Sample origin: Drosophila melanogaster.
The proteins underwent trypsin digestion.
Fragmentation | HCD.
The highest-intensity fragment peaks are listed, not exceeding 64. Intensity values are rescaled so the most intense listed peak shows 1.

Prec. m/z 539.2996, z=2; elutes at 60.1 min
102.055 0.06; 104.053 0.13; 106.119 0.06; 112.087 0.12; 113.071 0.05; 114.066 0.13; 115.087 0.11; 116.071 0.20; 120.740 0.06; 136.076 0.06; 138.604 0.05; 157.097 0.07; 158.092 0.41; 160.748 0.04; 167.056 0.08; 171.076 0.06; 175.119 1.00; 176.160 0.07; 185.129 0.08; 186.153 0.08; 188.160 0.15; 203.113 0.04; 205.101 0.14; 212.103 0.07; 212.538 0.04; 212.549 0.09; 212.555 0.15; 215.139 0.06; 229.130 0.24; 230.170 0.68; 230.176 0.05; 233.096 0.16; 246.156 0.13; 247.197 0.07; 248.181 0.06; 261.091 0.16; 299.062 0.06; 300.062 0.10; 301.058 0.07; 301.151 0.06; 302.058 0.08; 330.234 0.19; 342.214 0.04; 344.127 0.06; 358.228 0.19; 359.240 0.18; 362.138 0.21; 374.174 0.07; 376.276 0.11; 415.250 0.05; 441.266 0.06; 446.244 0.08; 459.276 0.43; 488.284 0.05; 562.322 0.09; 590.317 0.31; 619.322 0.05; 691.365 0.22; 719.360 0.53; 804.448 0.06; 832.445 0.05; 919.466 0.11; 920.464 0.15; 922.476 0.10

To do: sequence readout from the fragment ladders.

Precursor at m/z 539.2996 and 2+, hence neutral mass 1076.585 Da.

With water plus a proton (19.018) as the starting point, the y ladder from the C-terminus reads:
y1 175.119: +156.101 = R
y2 246.156: +71.037 = A
y3 359.240: +113.084 = L/I
y4 488.284: +129.044 = E
y5 619.322: +131.038 = M
From the last y ion up to MH+: 458.27 = tentatively Q + T, after taking off the terminal +229.16, order unknown

b series (read from the N-terminus; start 1.007, a proton):
b1 358.228: +357.221 = Q with the terminal +229.16
b2 459.276: +101.048 = T
b3 590.317: +131.041 = M
b4 719.360: +129.043 = E
b5 832.445: +113.085 = L/I
Delta (MH+ - H2O - last b): 227.14 = tentatively A + R, or L/I + N, or Q + V, order unknown

The spectrum is assigned to (tmt)-QTMELAR, calculated mass 1076.585 Da. The masses do not tell L from I, so that choice is not read from the ladders.

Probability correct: 99%
Annotation:
imm E: 102.055
imm M: 104.053
imm R-NH3: 112.087
y_1-NH3+: 158.092
y_1+: 175.119
LA internal: 185.129
TM-CO internal: 205.101
y_2-NH3+: 229.130
cleaved tag: 230.170
TM internal: 233.096
y_2+: 246.156
ME internal: 261.091
a_1+: 330.234
y_3-NH3+: 342.214
TME-H2O internal: 344.127
b_1+: 358.228
y_3+: 359.240
TME internal: 362.138
MEL internal: 374.174
b_2-H2O+: 441.266
b_2+: 459.276
y_4+: 488.284
a_3+: 562.322
b_3+: 590.317
y_5+: 619.322
a_4+: 691.365
b_4+: 719.360
a_5+: 804.448
b_5+: 832.445